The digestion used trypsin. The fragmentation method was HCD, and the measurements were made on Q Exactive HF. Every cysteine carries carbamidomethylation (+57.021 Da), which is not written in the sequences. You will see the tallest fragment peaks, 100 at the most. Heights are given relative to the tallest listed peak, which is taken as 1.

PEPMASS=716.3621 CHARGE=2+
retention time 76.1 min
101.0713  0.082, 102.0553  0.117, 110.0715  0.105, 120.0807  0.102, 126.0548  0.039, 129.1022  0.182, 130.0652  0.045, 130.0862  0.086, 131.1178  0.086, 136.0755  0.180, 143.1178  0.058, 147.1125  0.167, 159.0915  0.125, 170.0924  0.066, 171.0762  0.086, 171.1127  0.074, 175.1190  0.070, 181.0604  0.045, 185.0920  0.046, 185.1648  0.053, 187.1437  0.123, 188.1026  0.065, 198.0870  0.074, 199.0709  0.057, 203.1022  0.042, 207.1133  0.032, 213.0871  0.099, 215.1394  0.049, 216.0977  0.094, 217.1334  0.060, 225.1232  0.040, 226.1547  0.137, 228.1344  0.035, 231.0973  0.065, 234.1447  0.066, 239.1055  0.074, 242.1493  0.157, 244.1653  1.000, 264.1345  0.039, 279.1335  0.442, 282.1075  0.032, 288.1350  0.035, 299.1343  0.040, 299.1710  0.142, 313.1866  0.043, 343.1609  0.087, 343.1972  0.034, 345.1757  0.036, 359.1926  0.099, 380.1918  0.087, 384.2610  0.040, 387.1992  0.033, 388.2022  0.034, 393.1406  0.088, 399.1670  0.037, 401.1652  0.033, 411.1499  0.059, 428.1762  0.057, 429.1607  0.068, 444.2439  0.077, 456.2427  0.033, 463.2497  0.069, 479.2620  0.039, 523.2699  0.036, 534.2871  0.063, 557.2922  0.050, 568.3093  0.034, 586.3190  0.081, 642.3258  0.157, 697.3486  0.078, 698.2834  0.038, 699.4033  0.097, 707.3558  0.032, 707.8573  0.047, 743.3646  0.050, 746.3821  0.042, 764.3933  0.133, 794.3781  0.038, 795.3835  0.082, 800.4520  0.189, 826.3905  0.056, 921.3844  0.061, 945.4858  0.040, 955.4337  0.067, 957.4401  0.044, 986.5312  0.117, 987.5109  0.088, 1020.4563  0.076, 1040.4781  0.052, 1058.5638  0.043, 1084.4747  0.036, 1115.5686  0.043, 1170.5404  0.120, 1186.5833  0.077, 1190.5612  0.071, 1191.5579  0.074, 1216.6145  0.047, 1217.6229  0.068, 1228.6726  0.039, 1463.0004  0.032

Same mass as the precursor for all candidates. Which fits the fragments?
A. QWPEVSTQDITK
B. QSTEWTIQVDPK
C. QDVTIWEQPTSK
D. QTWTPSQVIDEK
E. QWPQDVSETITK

Candidate B. Matched b and y ions: 1 for A, 10 for B, 6 for C, 1 for D and 1 for E.

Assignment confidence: 99%
Annotated peaks: 101.07 a1 | 102.06 E immonium | 129.10 y1-H2O | 130.09 y1-NH3 | 147.11 y1 | 159.09 W immonium | 188.10 a2 | 198.09 b2-H2O | 199.07 b2-NH3 | 216.10 b2 | 226.15 y2-H2O | 244.17 y2 | 299.13 b3-H2O | 343.16 int QVD | 343.20 int TIQ | 359.19 y3 | 428.18 b4-H2O | 429.16 b4-NH3 | 456.24 int IQVD | 568.31 y5-H2O | 586.32 y5 | 699.40 y6 | 707.36 p-H2O^2 | 707.86 p-H2O^2 isotope | 800.45 y7 | 986.53 y8 | 1115.57 y9 | 1170.54 b10-H2O | 1216.61 y10 | 1217.62 y10 isotope